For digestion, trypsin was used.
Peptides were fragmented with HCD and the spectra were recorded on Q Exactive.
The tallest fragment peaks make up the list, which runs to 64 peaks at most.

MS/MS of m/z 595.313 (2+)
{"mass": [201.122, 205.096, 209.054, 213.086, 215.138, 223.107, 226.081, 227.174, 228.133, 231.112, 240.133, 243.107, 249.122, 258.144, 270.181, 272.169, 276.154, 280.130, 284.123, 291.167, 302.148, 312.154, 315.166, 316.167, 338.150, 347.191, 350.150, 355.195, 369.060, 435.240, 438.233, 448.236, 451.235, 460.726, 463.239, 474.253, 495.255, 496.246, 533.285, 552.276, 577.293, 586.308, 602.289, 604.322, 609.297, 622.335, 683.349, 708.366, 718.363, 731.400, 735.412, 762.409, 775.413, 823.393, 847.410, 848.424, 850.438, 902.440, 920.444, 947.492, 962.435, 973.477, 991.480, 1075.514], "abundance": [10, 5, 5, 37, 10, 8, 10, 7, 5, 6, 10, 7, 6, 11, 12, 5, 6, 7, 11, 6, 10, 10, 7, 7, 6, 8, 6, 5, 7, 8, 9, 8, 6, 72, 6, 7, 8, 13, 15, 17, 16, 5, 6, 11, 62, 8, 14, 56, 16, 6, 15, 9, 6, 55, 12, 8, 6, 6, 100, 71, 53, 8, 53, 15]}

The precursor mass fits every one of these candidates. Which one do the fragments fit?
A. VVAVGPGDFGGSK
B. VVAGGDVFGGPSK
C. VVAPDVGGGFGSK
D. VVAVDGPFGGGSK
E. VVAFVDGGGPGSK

C: VVAPDVGGGFGSK. Per candidate, the matched b and y ions number 7 for A, 5 for B, 12 for C, 7 for D and 6 for E.

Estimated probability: 0.99
Fragment matches: int. GF at 205.096, int. PD at 213.086, b3 at 270.181, int. APD at 284.123, y3 at 291.167, int. PDV at 312.154, y4 at 438.233, y10^2 at 460.726, y5 at 495.255, y11^2 at 496.246, y6 at 552.276, p-H2O^2 at 586.308, y7 at 609.297, y8 at 708.366, y9 at 823.393, y10-H2O at 902.440, y10 at 920.444, y11-H2O at 973.477, y11 at 991.480